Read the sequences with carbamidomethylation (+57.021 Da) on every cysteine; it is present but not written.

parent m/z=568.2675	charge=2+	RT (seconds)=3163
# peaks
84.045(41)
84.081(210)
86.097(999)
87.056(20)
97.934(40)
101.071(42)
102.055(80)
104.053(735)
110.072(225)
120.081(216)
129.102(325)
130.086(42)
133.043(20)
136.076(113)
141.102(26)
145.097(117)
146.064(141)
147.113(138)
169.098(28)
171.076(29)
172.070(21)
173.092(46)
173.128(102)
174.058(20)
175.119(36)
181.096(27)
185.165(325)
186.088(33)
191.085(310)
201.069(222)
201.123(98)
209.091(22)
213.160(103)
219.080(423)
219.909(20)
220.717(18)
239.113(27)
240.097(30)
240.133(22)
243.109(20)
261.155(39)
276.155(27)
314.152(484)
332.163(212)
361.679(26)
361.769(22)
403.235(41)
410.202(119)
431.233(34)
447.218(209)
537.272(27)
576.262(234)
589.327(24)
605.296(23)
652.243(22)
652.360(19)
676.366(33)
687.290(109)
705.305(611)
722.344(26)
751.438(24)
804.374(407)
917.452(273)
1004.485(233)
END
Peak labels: imm E-H2O = 84.05; imm K-NH3 = 84.08; imm L/I = 86.10; imm N = 87.06; imm E = 102.06; imm M = 104.05; y1-H2O = 129.10; y1-NH3 = 130.09; y1 = 147.11; GN internal = 172.07; SL-CO internal = 173.13; LV-CO internal = 185.17; a2 = 191.09; b2-H2O = 201.07; SL internal = 201.12; LV internal = 213.16; b2 = 219.08; y2 = 276.16; b3-H2O = 314.15; b3 = 332.16; a4 = 403.24; b4 = 431.23; y4 = 447.22; y5 = 576.26; y6-H2O = 687.29; y6 = 705.31; y7 = 804.37; y8 = 917.45; y9 = 1004.49
Putative peptide: MSLVEEGNEK
How sure: near certain, 99%
Alternatives: none in contention
Molecular formula: C46H78N12O19S
Bond coverage: 8 of 9
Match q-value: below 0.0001
Protein: Alpha-1,4 glucan phosphorylase (NEMVEDRAFT_v1g246875, A7SR65)
Organism: Nematostella vectensis
Stretches of unproven order: G7-N8

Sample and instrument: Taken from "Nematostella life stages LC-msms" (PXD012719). This sample is of Nematostella vectensis origin. For digestion, trypsin was used. Recorded with HCD fragmentation (instrument: Q Exactive).